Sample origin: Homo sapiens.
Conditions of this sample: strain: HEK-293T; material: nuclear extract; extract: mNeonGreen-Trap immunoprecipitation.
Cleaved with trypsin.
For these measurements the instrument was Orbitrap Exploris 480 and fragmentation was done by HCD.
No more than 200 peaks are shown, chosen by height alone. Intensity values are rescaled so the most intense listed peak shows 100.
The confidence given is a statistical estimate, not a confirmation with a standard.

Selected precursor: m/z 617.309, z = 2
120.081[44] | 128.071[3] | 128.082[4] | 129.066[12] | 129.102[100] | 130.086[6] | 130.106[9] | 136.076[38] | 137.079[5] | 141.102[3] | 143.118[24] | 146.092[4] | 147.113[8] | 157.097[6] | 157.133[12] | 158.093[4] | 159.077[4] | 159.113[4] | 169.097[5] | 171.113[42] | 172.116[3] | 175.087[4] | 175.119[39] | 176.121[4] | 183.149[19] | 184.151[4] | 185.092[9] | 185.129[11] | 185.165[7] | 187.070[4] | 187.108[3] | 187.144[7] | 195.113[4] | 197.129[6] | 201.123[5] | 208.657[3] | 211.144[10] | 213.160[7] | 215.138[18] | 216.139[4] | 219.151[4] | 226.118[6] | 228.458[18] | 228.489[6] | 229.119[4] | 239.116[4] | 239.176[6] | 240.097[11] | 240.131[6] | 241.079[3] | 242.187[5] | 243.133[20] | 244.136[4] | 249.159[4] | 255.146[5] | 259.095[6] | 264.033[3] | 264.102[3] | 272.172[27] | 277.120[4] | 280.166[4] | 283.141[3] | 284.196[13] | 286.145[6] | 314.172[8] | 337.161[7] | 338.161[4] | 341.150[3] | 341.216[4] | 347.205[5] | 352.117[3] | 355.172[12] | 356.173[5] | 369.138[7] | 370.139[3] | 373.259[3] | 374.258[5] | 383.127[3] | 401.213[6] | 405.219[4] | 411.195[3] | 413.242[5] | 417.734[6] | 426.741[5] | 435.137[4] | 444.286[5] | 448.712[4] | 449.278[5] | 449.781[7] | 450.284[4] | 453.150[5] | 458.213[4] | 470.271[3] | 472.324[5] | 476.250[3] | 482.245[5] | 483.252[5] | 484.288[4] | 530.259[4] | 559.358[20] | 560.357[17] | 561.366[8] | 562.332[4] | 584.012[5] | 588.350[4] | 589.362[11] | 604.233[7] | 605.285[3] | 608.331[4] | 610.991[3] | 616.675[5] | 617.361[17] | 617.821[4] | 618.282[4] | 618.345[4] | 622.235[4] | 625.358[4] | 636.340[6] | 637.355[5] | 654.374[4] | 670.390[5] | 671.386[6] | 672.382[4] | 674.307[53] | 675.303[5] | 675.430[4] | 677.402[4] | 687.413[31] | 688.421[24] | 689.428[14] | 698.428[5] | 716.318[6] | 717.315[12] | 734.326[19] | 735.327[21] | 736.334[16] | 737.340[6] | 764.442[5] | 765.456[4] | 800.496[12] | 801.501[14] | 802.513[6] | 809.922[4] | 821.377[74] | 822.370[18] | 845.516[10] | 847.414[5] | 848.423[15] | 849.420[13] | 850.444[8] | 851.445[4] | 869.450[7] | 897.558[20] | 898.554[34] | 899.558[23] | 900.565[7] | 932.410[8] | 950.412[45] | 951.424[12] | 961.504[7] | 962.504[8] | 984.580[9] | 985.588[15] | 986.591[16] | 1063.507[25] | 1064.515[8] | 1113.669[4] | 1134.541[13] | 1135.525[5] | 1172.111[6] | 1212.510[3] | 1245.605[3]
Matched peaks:
175.119 → y1
272.172 → y2
401.213 → y3
530.259 → y4
674.307 → y6
821.377 → y7
411.195 → y7 2+
950.412 → y8
1063.507 → y9
1134.541 → y10
171.113 → b2
284.196 → b3
413.242 → b4
158.093 → y1-NH3
255.146 → y2-NH3
932.410 → y8-H2O
143.118 → a2
314.172 → internal ALE
120.081 → F immonium
172.116 → b2 M+1
176.121 → y1 M+1
951.424 → y8 M+1
1064.515 → y9 M+1
Suggested sequence: VALEFGSEEPR
Reliability: 99%
Molecular formula: C54H84N14O19
Bonds covered: 9 of 10
Stretches of unproven order: G6-S7